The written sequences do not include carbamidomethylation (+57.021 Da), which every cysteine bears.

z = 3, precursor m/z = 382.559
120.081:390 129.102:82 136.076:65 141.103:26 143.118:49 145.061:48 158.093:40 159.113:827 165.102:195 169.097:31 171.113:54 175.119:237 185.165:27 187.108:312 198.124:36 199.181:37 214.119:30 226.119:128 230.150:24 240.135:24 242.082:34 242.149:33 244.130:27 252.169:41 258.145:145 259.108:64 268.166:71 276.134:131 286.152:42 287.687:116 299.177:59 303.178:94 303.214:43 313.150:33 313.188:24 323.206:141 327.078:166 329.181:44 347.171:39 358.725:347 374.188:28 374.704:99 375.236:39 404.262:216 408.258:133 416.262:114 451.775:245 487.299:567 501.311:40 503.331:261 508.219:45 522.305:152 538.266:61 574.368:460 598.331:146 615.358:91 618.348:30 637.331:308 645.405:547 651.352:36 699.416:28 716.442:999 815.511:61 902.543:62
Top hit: GSVSVAAAVTKR
Reliability: very high
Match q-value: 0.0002; Protein match: Formate dehydrogenase, major subunit (fdnG, A0A916KLL6); Location: 907-918; Species: Dehalococcoides mccartyi; Neutral mass: 1144.655 Da
Peak assignments: internal VA-CO at 143.12 | b2 at 145.06 | y1-NH3 at 158.09 | internal SV-CO at 159.11 | internal SV-H2O at 169.10 | internal VA at 171.11 | y1 at 175.12 | internal SV at 187.11 | internal AAA at 214.12 | b3-H2O at 226.12 | internal TK at 230.15 | internal SVA-H2O at 240.14 | internal VAA at 242.15 | b3 at 244.13 | y4(2+) at 252.17 | internal SVA at 258.15 | y5(2+) at 287.69 | y2 at 303.21 | b4-H2O at 313.15 | internal VAAA at 313.19 | y6(2+) at 323.21 | internal SVAA at 329.18 | y7(2+) at 358.73 | y3 at 404.26 | y8(2+) at 408.26 | y9(2+) at 451.78 | y10(2+) at 501.31 | y4 at 503.33 | y5 at 574.37 | y6 at 645.41 | y7-NH3 at 699.42 | y7 at 716.44 | y8 at 815.51 | y9 at 902.54
Likely also present: FQALGAR, charge 2, m/z 381.72; its peaks: b2 at 276.13 | y3 at 303.18 | b3 at 347.17 | y4 at 416.26 | y5 at 487.30 | y6 at 615.36

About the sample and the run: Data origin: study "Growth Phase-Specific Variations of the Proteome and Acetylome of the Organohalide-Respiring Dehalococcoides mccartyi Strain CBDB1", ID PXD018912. The sample was sourced from Dehalococcoides mccartyi CBDB1. Recorded for this sample: strain: CBDB1; material: cells; medium: carbonate-buffered synthetic medium with acetate, hydrogen and 1,2,3-trichlorobenzene. The peptides result from digestion with trypsin.